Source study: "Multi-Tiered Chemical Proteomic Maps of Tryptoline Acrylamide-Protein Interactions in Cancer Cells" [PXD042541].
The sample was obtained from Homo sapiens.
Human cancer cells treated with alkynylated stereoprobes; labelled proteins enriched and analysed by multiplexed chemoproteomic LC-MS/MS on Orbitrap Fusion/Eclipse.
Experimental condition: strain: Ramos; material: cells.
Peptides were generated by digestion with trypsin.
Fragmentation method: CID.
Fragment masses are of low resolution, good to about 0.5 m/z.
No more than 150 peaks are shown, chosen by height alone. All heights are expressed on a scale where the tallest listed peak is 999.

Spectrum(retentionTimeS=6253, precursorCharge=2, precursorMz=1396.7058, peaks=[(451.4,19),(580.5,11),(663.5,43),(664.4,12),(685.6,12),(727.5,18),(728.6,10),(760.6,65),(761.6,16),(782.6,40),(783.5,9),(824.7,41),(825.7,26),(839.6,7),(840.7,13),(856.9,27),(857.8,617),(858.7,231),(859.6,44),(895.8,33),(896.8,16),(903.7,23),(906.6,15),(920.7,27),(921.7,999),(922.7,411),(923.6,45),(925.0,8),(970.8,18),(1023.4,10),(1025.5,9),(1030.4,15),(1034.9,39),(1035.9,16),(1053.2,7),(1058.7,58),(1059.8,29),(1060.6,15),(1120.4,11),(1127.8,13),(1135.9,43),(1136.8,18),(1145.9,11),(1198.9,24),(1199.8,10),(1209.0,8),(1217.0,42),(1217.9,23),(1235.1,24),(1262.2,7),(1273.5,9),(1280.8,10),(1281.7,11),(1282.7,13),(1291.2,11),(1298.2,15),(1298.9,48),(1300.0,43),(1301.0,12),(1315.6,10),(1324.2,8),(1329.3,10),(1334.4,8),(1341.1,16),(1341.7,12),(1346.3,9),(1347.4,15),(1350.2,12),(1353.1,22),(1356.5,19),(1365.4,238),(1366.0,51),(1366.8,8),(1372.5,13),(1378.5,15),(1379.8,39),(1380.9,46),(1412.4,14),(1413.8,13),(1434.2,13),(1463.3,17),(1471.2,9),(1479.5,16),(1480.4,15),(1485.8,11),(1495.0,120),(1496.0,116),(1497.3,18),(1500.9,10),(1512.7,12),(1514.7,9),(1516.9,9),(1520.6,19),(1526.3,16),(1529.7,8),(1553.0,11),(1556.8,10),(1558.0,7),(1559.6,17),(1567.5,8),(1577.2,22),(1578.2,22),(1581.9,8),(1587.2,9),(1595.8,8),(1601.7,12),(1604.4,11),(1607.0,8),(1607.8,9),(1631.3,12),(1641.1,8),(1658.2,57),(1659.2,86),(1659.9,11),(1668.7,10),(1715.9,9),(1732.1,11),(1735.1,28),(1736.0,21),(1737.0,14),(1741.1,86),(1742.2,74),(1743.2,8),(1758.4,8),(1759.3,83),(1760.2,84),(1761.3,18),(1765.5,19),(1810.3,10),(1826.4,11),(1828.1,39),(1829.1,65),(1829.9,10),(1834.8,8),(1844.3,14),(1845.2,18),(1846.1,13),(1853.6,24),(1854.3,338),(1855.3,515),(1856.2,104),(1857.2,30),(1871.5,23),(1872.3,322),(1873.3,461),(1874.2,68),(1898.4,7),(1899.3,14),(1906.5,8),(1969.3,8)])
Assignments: y4 = 824.7, y5 = 921.7, y6 = 1034.9, y7 = 1135.9, y8 = 1298.9, y10 = 1577.2, y12 = 1735.1, b5 = 782.6, b6 = 895.8, b7 = 1058.7, b9 = 1217.0, b10 = 1379.8, b11 = 1495.0, b12 = 1658.2, b14 = 1872.3, y5-H2O = 903.7, b9-H2O = 1198.9, b13-H2O = 1741.1, b14-H2O = 1854.3, b5 isotope = 783.5, y4 isotope = 825.7, b6 isotope = 896.8, y5 isotope = 922.7, y6 isotope = 1035.9, b7 isotope = 1059.8, y7 isotope = 1136.8, b9-H2O isotope = 1199.8, b9 isotope = 1217.9, y8 isotope = 1300.0, b11 isotope = 1496.0, y10 isotope = 1578.2, y12 isotope = 1736.0, b13-H2O isotope = 1742.2, b14 isotope = 1873.3
Rank 1: (tmtpro)-AAGYDLYSAYDYTIPPM(ox)EK(tmtpro) (0.99)
Molecular formula: C116[13C]14H192N22[15N]4O39S | Precursor error: +2.1 ppm | Bond coverage: 10 of 18 | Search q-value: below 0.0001 | From protein: Deoxyuridine 5'-triphosphate nucleotidohydrolase, mitochondrial (DUT, P33316) | Location: 133-151 | Precursor neutral mass: 2791.397 Da | Residues the ladder does not order: A1-D5, S8-A9, P16-K19